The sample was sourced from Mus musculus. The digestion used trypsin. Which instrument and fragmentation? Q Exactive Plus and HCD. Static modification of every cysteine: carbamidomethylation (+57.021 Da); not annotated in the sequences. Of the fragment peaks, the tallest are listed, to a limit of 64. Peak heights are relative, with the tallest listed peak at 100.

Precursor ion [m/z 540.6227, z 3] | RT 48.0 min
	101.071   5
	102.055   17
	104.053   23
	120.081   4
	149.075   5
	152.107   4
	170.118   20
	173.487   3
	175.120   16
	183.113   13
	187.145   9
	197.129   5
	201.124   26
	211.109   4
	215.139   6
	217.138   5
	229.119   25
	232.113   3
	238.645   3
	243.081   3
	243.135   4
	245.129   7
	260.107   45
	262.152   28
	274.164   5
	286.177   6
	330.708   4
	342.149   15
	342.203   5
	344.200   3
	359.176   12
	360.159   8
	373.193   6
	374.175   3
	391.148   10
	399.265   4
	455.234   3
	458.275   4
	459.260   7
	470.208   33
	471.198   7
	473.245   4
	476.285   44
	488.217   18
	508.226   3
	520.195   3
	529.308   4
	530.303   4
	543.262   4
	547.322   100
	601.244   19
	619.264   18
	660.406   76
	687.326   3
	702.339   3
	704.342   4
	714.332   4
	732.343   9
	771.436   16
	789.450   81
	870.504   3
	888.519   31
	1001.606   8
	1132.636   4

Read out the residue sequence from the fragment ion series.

Since the precursor at m/z 540.6227 has charge 3+, its neutral mass is 1618.846 Da.

For the y series, read from the C-terminus and start from water plus a proton (19.018):
y1 175.120: +156.102 = R
y2 262.152: +87.032 = S
y? 476.285: +214.133 = a mass that would fit L/I + T
y? 547.322: +71.037 = A
y? 660.406: +113.084 = L/I
y? 789.450: +129.044 = E
y? 888.519: +99.069 = V
y? 1001.606: +113.087 = L/I
y? 1132.636: +131.030 = M
Difference between MH+ and the last y ion: 487.22 = an unread stretch

b series, read from the N-terminus, starting from a proton (1.007):
b2 229.119: +228.112 = a mass that would fit D + L/I, or E + V, or M + P
b3 360.159: +131.040 = M
b4 488.217: +128.058 = Q
b5 619.264: +131.047 = M
b6 732.343: +113.079 = L/I

Reading, N- to C-terminus: [228.112]MQMLVELA[214.133]SR (unresolved stretches are given as masses). Mass does not tell L from I, so L stands for either.

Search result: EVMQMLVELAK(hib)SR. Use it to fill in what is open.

The gap of 228.112 is EV, calculated 228.111.
The gap of 214.133 is K(hib), calculated 214.132.
Total: 1618.842 Da calculated, 1618.846 Da from the precursor.

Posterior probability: 90%
Interpreted peaks: immonium Q at 101.071 | a_1 at 102.055 | immonium M at 104.053 | y_1 at 175.120 | a_2 at 201.124 | b_2-H2O at 211.109 | internal-EL-CO at 215.139 | b_2 at 229.119 | internal-MQ-CO at 232.113 | y_3++ at 238.645 | internal-EL at 243.135 | y_2-NH3 at 245.129 | internal-MQ at 260.107 | y_2 at 262.152 | y_4++ at 274.164 | internal-AK(hib) at 286.177 | y_5++ at 330.708 | b_3-H2O at 342.149 | internal-LVE at 342.203 | internal-MLV at 344.200 | internal-VMQ at 359.176 | b_3 at 360.159 | internal-QML at 373.193 | internal-MQM at 391.148 | y_3-H2O at 458.275 | y_3-NH3 at 459.260 | b_4-H2O at 470.208 | b_4-NH3 at 471.198 | internal-MLVE at 473.245 | y_3 at 476.285 | b_4 at 488.217 | y_4-H2O at 529.308 | y_4-NH3 at 530.303 | y_4 at 547.322 | b_5-H2O at 601.244 | b_5 at 619.264 | y_5 at 660.406 | b_6-H2O at 714.332 | b_6 at 732.343 | y_6-H2O at 771.436 | y_6 at 789.450 | y_7-H2O at 870.504 | y_7 at 888.519 | y_8 at 1001.606 | y_9 at 1132.636